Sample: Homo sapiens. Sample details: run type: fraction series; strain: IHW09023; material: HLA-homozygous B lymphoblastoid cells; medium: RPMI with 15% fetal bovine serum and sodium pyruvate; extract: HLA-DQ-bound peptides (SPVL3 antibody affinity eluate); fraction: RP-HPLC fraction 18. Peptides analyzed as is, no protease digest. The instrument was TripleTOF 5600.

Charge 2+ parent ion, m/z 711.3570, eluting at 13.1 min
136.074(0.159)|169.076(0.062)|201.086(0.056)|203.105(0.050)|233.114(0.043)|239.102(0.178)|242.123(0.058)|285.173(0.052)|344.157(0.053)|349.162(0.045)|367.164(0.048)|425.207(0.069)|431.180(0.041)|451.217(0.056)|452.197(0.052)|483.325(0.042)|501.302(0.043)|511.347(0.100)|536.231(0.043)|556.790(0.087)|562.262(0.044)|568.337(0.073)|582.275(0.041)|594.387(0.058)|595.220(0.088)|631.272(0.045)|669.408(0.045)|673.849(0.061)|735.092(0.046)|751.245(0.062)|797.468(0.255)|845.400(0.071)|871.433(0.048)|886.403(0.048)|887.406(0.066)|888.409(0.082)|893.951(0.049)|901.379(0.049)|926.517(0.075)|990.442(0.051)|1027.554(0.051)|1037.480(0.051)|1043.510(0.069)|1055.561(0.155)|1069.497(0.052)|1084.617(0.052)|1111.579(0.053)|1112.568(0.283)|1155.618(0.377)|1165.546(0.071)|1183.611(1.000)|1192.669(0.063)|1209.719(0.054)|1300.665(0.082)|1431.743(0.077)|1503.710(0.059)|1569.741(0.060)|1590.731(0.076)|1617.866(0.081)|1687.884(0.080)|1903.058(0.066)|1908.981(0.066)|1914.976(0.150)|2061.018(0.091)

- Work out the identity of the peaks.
  1183.611 is b12 | 1155.618 is a12 | 1112.568 is b11 | 797.468 is b8 | 239.102 is y2 | 136.074 is Y immonium | 1055.561 is b10 | 511.347 is b5 | 556.790 is b11++ | 926.517 is b9 | 673.849 is b13++ | 594.387 is b6-H2O | 285.173 is b3 | 1027.554 is a10 | 367.164 is y4 | 669.408 is b7

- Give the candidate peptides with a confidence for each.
  GARIITGQEEGAYG, probability 99%

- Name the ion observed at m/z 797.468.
  That peak, m/z 797.468, is b8: the first 8 residues (GARIITGQ), charge 1+.